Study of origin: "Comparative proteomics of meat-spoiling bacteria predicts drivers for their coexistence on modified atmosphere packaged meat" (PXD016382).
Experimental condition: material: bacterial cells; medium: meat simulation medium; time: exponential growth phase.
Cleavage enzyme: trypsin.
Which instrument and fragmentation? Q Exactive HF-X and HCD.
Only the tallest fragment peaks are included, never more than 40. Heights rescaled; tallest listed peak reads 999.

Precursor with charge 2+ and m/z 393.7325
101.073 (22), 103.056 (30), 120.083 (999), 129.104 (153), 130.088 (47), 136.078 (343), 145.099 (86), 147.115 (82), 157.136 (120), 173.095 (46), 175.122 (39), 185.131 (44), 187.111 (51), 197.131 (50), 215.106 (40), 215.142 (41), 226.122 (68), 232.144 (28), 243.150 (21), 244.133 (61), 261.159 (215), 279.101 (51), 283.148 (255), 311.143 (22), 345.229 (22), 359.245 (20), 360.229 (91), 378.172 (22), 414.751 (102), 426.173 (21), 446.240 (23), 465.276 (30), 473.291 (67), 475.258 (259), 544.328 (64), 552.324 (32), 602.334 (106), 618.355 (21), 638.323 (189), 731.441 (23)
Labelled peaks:
101.073	imm(Q)
157.136	a2
175.122	y1
185.131	b2
232.144	y2
345.229	y3
473.291	y4
602.334	y5
Assignment: ALEQIGR
Chance of being right: 0.90
Molecular formula: C33H59N11O11; Monoisotopic mass: 785.4396 Da; Error: +13.8 ppm; Intensity explained: 11%; Cleavages seen: 5 of 6; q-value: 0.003